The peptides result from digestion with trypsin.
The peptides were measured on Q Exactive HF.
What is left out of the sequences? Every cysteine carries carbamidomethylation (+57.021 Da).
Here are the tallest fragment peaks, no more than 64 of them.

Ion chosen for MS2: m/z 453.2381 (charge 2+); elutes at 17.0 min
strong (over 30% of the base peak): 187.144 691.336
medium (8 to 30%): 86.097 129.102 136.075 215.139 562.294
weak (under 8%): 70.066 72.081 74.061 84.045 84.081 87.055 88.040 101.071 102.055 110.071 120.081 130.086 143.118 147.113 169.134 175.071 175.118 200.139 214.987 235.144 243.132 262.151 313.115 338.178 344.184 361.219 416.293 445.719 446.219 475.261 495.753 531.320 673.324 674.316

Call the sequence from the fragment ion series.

The precursor has m/z 453.2381 and charge 2+, which gives a neutral mass of 904.462 Da.

Stepping through the y ions from the C-terminus, beginning from water plus a proton (19.018):
y1 175.118: +156.100 = R
y2 262.151: +87.033 = S
y3 361.219: +99.068 = V
y4 475.261: +114.042 = N
y5 562.294: +87.033 = S
y6 691.336: +129.042 = E
Step from the final y ion to the whole peptide (MH+): 214.13 = perhaps L/I + T (order unknown)

For the b series, read from the N-terminus and start from a proton (1.007):
b2 215.139: +214.132 = perhaps L/I + T (order unknown)
b3 344.184: +129.045 = E

These singly charged ions give only part of the sequence: [214.132 Da]ESNVSR.

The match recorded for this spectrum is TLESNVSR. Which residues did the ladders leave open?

214.132 Da is TL, whose residues add up to 214.132.
The peptide's calculated mass is 904.461 Da.

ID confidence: secure, 99%
Fragment annotation: 72.081 [imm. V] | 74.061 [a1] | 84.045 [imm. E-H2O] | 86.097 [imm. L/I] | 87.055 [imm. N] | 102.055 [imm. E] | 175.118 [y1] | 187.144 [a2] | 215.139 [b2] | 243.132 [int(LE)] | 262.151 [y2] | 344.184 [b3] | 361.219 [y3] | 475.261 [y4] | 562.294 [y5] | 673.324 [y6-H2O] | 674.316 [y6-NH3] | 691.336 [y6]